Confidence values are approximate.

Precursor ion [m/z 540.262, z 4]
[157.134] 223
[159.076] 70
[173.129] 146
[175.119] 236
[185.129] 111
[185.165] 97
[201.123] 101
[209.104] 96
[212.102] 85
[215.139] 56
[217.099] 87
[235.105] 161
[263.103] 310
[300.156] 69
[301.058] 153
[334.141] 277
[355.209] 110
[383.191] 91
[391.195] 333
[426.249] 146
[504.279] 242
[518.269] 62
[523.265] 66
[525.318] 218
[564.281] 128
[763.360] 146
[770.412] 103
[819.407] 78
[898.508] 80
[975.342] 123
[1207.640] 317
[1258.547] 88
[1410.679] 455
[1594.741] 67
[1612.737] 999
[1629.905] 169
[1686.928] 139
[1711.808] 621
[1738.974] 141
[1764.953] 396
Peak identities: 355.209 -> y(3) +HAK | 426.249 -> y(4) +A | 525.318 -> y(5) +V | 1410.679 -> y(12) | 763.360 -> y(13)++ +D | 1612.737 -> y(14) +S | 1711.808 -> y(15) +V | 263.103 -> b(2) +FD | 334.141 -> b(3) +A | 201.123 -> y(2)-NH3 | 1594.741 -> y(14)-H2O | 1258.547 -> b(11)-H2O | 235.105 -> a(2) | 157.134 -> internal-AI-CO | 185.129 -> internal-AI | 209.104 -> internal-AH | 300.156 -> internal-DAI
Candidate: FDAIVSDC(cam)RPDDEIVAHAK
Reliability: high, 99%
Modified residues: carbamidomethylation on C8 | Formula: C92H144N26O32S | Share of listed intensity explained: 55% | Order not shown by the fragments: F1-D2, C8-I14, H17-K19

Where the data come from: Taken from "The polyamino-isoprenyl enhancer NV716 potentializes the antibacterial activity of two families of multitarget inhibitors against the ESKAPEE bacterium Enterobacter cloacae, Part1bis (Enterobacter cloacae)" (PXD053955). The sample derives from Enterobacter cloacae. Recorded for this sample: strain: ATCC 23355; material: cell lysate; extract: streptavidin enrichment of click-labelled proteins. Proteins were digested with trypsin. The mass spectrometer used for acquisition was Q Exactive Plus. Processing: isotope clusters collapsed and converted to charge 1; other peaks left as measured.